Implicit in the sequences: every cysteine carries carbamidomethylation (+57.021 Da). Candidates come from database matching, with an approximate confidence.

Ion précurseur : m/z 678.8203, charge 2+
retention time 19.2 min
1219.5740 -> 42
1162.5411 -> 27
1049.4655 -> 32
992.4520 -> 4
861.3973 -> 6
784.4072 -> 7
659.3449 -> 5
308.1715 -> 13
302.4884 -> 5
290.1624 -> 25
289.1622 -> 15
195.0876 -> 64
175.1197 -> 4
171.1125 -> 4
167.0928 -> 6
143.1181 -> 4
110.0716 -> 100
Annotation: 175.12 is y1; 289.16 is y2; 659.34 is y5; 861.40 is y7; 992.45 is y8; 1049.47 is y9; 1162.54 is y10; 1219.57 is y11; 195.09 is b2; 308.17 is b3; 290.16 is b3-H2O; 167.09 is a2; 143.12 is internal GL-CO; 171.11 is internal GL; 110.07 is imm. H
Proposed peptides:
* HGLGMSDQIENR | 99%
PTMs: none | Molecular formula: C54H89N19O20S | Theoretical neutral mass: 1355.6252 Da | Intensity explained: 97% | Bonds covered: 8 of 11 | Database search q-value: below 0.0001 | Neutral mass: 1355.626 Da | Order taken from the database: S6-D7, Q8-E10

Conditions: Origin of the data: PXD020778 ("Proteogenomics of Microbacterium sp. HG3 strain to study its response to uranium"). Sample origin: Microbacterium sp. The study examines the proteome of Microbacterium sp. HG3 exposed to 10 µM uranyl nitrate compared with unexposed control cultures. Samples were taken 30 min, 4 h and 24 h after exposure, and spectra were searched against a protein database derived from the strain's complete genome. Experimental condition: strain: HG3. Protease for the digest: trypsin. Mass spectrometer used: Q Exactive HF.